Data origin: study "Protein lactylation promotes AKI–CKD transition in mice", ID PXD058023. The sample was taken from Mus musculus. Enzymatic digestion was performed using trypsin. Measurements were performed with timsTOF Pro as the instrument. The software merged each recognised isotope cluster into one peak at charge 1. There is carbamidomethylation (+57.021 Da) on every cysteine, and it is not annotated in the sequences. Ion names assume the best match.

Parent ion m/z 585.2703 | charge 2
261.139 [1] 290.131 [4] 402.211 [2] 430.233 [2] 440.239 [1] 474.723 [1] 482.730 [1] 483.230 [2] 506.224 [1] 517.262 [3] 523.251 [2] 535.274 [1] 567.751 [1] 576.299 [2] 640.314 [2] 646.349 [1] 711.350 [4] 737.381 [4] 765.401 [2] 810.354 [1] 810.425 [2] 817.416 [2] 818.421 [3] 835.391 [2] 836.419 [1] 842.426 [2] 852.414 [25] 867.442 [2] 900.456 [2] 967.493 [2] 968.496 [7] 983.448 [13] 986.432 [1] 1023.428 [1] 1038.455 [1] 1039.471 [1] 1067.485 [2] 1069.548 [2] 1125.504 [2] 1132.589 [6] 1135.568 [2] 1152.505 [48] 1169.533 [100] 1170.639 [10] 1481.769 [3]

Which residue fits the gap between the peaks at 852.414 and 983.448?
The difference is 131.034, which corresponds to methionine (M), residue mass 131.040.

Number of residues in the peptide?
8 residues.

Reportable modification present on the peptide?
Yes, the peptide has hydroxyisobutyrylation on K4.

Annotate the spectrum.
1169.53 precursor
852.41 y6
983.45 y7
290.13 a2
737.38 y5
523.25 y4
483.23 y7-H2O++
835.39 y6-NH3
1023.43 b7
506.22 y4-NH3

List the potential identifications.
WMDK(hib)NFDK
Certainty: good, 90%

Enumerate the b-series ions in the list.
b7.

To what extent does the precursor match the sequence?
Calculated m/z 585.2684 implies an error of +3.2 ppm.